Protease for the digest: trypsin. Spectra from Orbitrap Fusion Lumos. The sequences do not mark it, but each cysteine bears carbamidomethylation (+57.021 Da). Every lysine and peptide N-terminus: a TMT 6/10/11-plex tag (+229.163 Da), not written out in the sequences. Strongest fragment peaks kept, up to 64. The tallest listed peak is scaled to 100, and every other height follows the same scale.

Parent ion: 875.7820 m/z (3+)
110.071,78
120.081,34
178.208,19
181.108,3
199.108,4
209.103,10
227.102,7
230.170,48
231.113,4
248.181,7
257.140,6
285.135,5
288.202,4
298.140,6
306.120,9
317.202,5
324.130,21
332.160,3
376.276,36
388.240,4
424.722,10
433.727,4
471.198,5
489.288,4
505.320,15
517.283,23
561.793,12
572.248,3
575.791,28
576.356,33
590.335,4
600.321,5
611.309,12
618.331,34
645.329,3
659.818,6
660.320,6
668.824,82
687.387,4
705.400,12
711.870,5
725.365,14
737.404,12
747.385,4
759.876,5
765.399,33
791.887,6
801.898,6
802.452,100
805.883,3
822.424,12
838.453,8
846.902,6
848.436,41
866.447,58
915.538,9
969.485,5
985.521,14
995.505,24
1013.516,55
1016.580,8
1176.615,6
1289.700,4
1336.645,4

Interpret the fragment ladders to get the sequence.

A neutral mass of 2624.324 Da follows from the precursor at m/z 875.7820 with charge 3+.

In the y series, reading runs from the C-terminus and begins at water plus a proton (19.018):
y1 376.276: +357.258 = K(+229.16)
y2 505.320: +129.044 = E
y3 576.356: +71.036 = A
y4 705.400: +129.044 = E
y5 802.452: +97.052 = P
y6 915.538: +113.086 = L/I
y7 1016.580: +101.042 = T
y8 1176.615: +160.035 = C(+57.02)
y9 1289.700: +113.085 = L/I
Difference between MH+ and the last y ion: 1335.63 = residues left unassigned

In the b series, reading runs from the N-terminus and begins at a proton (1.007):
b1 317.202: +316.195 = S with the terminal +229.16
b2 388.240: +71.038 = A
b3 517.283: +129.043 = E
b4 618.331: +101.048 = T
b5 765.399: +147.068 = F
b6 866.447: +101.048 = T
b7 1013.516: +147.069 = F
b(n) 1336.645: +323.129 = a gap, perhaps H + W

These singly charged ions give only part of the sequence: SAETFTF{323.129}LCTLPEAEK. L is written for L/I.

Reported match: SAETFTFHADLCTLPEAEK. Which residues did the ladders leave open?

HAD accounts for the 323.129 gap (calc. 323.123).
Peptide mass: 2624.320 Da (calculated).

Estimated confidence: 0.99
Peak annotations:
y_1 376.276
y_2 505.320
y_3 576.356
y_4 705.400
y_5 802.452
y_6 915.538
y_7 1016.580
y_8 1176.615
y_9 1289.700
b_1 317.202
b_2 388.240
b_3 517.283
b_4 618.331
b_5 765.399
b_6 866.447
b_7 1013.516
b_8++ 575.791
b_9++ 611.309
b_10 1336.645
b_10++ 668.824
b_11++ 725.365
y_4-H2O 687.387
b_4-H2O 600.321
b_5-H2O 747.385
b_6-H2O 848.436
b_7-H2O 995.505
b_10-H2O++ 659.818
b_13-H2O++ 846.902
a_3 489.288
a_4 590.335
a_5 737.404
a_6 838.453
a_7 985.521
HA-CO internal 181.108
PE-CO internal 199.108
HA internal 209.103
PE internal 227.102
FH-CO internal 257.140
FH internal 285.135
PEA internal 298.140
HAD internal 324.130
FHAD internal 471.198
immonium H 110.071
immonium F 120.081
cleaved tag 230.170
b_10-H2O++ isotope 660.320